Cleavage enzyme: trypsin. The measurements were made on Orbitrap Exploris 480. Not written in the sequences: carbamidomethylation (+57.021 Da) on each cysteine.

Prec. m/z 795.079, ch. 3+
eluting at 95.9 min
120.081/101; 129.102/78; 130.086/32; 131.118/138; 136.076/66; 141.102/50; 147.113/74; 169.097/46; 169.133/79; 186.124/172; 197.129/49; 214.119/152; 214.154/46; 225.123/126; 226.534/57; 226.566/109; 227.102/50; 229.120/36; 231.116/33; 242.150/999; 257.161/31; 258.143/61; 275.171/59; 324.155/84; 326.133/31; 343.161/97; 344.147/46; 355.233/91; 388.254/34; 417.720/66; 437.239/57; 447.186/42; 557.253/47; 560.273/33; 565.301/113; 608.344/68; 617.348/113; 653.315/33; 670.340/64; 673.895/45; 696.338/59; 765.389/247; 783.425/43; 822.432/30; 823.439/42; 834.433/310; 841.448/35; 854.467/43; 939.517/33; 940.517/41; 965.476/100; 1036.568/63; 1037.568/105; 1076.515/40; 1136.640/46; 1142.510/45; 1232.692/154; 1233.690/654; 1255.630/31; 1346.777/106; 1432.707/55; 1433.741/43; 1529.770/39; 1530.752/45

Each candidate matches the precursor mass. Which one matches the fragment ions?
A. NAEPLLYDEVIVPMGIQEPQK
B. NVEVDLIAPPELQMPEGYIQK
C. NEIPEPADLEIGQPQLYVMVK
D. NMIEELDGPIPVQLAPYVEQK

Answer B: NVEVDLIAPPELQMPEGYIQK.

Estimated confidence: 0.99
Ions assigned: 834.433 y_7, 765.389 y_13^2, 186.124 a_2, 214.119 b_2, 565.301 int. PPELQ, 965.476 y_8, 343.161 b_3, 324.155 int. PPE, 129.102 y_1-H2O, 147.113 y_1, 608.344 y_5, 417.720 y_7^2, 136.076 imm Y, 670.340 b_6, 258.143 y_2-NH3, 696.338 int. PPELQM, 275.171 y_2, 437.239 int. PPEL, 1432.707 y_12, 557.253 b_5, 344.147 int. EVD, 783.425 b_7, 854.467 b_8, 447.186 int. PEGY, 1076.515 y_9-NH3, 1529.770 y_13, 388.254 y_3, 653.315 b_6-NH3, 560.273 int. PEGYI, 130.086 y_1-NH3, 257.161 y_2-H2O, 326.133 b_3-NH3